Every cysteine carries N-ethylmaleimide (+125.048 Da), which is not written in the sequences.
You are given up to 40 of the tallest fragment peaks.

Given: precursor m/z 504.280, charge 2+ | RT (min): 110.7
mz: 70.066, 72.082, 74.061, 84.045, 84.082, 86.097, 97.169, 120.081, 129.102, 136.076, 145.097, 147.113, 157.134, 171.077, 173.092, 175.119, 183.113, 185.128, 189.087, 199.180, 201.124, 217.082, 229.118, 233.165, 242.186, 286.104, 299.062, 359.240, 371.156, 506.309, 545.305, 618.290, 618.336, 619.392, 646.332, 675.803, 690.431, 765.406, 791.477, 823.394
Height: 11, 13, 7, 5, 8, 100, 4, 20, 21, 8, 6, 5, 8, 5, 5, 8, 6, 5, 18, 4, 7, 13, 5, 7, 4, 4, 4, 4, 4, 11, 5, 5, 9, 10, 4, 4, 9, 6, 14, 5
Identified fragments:
| m/z | ion |
|---|---|
| 74.061 | immonium T |
| 84.045 | immonium E-H2O |
| 86.097 | immonium L/I |
| 120.081 | immonium F |
| 145.097 | internal TA-CO |
| 157.134 | internal AL-CO |
| 173.092 | internal TA |
| 175.119 | y1 |
| 185.128 | internal AL |
| 189.087 | a2 |
| 217.082 | b2 |
| 359.240 | y3 |
| 371.156 | b4-H2O |
| 506.309 | y4 |
| 619.392 | y5 |
| 690.431 | y6 |
| 791.477 | y7 |
Leading candidate: SETALFIAR
Assignment confidence: very strong
PTMs: none; Monoisotopic mass: 1006.5447 Da; Explained intensity: 62%; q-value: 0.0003; Neutral mass: 1006.545 Da

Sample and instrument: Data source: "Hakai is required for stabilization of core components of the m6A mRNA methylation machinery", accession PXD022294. The sample was taken from Drosophila melanogaster. Conditions of this sample: strain: S2R+; material: cells; genotype: control knockdown (lacZ dsRNA). The digesting enzyme was trypsin. The fragmentation method was HCD, and the measurements were made on Q Exactive Plus.